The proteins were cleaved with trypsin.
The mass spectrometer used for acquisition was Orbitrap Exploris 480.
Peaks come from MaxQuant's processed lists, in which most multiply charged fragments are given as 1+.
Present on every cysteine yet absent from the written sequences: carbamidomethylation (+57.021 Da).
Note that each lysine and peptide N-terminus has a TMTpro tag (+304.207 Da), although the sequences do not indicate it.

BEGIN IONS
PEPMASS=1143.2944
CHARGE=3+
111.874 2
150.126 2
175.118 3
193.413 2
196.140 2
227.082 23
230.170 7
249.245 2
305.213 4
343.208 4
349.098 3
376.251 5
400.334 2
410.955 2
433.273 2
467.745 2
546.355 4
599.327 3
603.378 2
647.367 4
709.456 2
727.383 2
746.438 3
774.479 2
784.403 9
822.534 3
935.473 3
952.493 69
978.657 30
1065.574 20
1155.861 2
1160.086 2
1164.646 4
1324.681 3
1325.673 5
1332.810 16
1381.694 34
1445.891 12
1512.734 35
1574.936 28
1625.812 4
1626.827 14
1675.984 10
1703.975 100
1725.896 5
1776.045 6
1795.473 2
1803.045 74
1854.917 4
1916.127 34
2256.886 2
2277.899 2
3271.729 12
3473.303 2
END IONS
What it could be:
  AGLKPEQIEEVIMGCVLPAGQGQAPAR (99%)
PTMs: only the fixed ones
Chemical formula: C137[13C]14H253N37[15N]4O44S2
Mass error: +0.0 ppm
Bonds covered: 20 of 26
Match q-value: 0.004
Observed mass: 3426.861 Da
Order not shown by the fragments: P5-Q7, P18-A19, G22-A24, P25-A26
Fragment annotation: [(175.118, "y1"), (343.208, "y3"), (599.327, "y6"), (727.383, "y7"), (784.403, "y8"), (952.493, "y10"), (1065.574, "y11"), (1164.646, "y12"), (1324.681, "y13"), (1381.694, "y14"), (1512.734, "y15"), (1625.812, "y16"), (376.251, "b1"), (433.273, "b2"), (546.355, "b3"), (978.657, "b4"), (1332.810, "b7"), (1445.891, "b8"), (1574.936, "b9"), (1703.975, "b10"), (1803.045, "b11"), (1916.127, "b12"), (935.473, "y10-NH3"), (1675.984, "a10"), (349.098, "internal MGC"), (305.213, "cleaved tag"), (1325.673, "y13 isotope")]